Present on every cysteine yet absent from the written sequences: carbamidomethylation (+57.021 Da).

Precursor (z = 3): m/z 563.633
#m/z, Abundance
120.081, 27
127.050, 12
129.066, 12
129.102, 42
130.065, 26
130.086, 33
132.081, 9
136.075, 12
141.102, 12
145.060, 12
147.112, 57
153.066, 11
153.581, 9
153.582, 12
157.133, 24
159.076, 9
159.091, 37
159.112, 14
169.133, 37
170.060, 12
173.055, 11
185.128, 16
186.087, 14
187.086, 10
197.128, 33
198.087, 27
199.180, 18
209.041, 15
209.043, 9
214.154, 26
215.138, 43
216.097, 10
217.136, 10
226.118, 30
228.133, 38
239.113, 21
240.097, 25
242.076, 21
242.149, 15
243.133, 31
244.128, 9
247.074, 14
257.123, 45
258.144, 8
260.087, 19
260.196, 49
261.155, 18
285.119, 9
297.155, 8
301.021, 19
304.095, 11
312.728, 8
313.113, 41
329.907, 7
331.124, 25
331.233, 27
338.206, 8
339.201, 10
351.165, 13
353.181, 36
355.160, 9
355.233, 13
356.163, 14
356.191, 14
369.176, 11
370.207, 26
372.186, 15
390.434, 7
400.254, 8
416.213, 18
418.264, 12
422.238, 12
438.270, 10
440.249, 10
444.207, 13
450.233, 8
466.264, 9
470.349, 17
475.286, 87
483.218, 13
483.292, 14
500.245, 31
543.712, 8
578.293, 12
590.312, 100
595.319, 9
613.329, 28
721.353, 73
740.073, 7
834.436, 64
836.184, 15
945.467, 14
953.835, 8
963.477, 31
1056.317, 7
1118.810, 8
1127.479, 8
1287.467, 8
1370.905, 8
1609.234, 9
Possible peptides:
1. GSVQQLIELMDGSALK (high, 99%)
Chemical formula: C72H125N19O25S | Cleavages seen: 14 of 15 | Measured neutral mass: 1687.877 Da | Residues the ladder does not order: G1-S2
Labelled peaks: 127.050 = b2-H2O+, 129.102 = y1-H2O+, 130.086 = y1-NH3+, 145.060 = b2+, 147.112 = y1+, 198.087 = internal-GSA-H2O, 216.097 = internal-GSA, 226.118 = b3-H2O+, 242.076 = internal-DGS-H2O, 244.128 = b3+, 260.087 = internal-DGS, 260.196 = y2+, 304.095 = internal-MDG, 331.124 = internal-DGSA, 331.233 = y3+, 355.160 = b4-NH3+, 355.233 = internal-QLI, 356.191 = internal-VQQ, 370.207 = internal-QQL, 372.186 = b4+, 400.254 = y4-H2O+, 418.264 = y4+, 475.286 = y5+, 483.218 = b5-NH3+, 483.292 = internal-QQLI, 500.245 = b5+, 590.312 = y6+, 613.329 = b6+, 721.353 = y7+, 834.436 = y8+, 945.467 = y9-H2O+, 963.477 = y9+

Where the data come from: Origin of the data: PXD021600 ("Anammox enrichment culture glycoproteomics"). Organisms in this study: Candidatus Kuenenia stuttgartensis and Candidatus Brocadia sapporoensis. Recorded for this sample: material: enrichment culture biomass. Digestion: trypsin. Recorded with HCD fragmentation (instrument: Q Exactive).